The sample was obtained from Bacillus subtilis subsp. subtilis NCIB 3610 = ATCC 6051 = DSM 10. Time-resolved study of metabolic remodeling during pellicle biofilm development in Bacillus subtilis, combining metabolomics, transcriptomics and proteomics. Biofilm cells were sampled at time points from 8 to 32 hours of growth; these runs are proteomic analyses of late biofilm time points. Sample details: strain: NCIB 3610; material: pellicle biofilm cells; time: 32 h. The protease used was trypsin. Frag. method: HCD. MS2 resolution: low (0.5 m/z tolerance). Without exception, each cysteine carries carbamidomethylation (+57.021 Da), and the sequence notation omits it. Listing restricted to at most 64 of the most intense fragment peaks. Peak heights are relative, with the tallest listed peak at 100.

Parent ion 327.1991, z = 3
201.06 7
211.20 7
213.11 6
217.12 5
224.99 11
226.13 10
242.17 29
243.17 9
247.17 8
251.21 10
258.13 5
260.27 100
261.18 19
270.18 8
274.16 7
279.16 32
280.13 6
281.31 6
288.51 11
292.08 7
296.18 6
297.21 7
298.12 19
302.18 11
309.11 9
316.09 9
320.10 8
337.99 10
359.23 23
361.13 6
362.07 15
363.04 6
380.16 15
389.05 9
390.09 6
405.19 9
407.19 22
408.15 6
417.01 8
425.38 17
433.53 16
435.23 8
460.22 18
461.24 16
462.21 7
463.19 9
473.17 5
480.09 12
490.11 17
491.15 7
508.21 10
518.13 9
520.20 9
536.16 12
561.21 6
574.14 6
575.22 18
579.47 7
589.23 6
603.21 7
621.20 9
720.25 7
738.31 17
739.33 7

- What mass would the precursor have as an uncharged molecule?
  The neutral mass is 978.575 Da, from (m/z − 1.00728) × 3.

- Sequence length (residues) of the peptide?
  Peptide length = 8 residues.

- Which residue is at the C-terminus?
  Lysine, written K.

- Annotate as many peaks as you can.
  260.27 y2, 279.16 y5-18^2+, 242.17 b2, 359.23 y3, 575.22 y5, 460.22 y4, 738.31 y6, 405.19 b3, 520.20 b4, 621.20 b5, 739.33 y6 13C

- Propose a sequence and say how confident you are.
  LKYDTVIK [0.99]

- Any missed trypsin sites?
  1; cleavage was missed after K2.